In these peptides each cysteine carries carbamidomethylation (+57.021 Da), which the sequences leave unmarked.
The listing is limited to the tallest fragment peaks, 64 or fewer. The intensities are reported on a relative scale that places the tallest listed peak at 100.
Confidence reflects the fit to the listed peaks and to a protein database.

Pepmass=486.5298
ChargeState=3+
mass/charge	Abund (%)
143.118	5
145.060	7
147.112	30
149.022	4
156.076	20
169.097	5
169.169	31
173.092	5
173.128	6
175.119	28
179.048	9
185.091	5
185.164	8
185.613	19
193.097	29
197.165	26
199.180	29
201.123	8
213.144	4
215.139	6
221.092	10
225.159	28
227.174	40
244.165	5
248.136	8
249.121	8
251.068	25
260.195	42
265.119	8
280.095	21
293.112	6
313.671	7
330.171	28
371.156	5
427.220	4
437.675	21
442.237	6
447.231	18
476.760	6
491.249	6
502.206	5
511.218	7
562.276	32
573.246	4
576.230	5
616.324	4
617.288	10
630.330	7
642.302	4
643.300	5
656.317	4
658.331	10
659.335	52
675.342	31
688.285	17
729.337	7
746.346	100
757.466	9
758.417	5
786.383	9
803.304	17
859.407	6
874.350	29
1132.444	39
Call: SGYEFADDRHTC
Reliability: 0.99
Also possible: -
PTMs: only the fixed ones; Calculated mass: 1456.5677 Da; Precursor error: -0.1 ppm; Matched intensity: 18%; Bonds covered: 8 of 11; Protein match: Nidogen-2 (NID2, Q14112); Location: 831-842; Protein's organism: Homo sapiens
Ion assignments: 145.060 [b2+] | 179.048 [y1+] | 280.095 [y2+] | 437.675 [y7++] | 502.206 [y8-H2O++] | 511.218 [y8++] | 573.246 [y4+] | 688.285 [y5+] | 803.304 [y6+] | 874.350 [y7+] | 1132.444 [y9-H2O+]

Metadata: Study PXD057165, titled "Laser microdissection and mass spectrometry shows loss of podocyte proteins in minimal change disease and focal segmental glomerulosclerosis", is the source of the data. Sample: Homo sapiens. Conditions of this sample: material: kidney glomeruli (laser-microdissected, FFPE biopsy); clinical group: membranous nephropathy. enzyme=trypsin. Analysis was carried out on Q Exactive.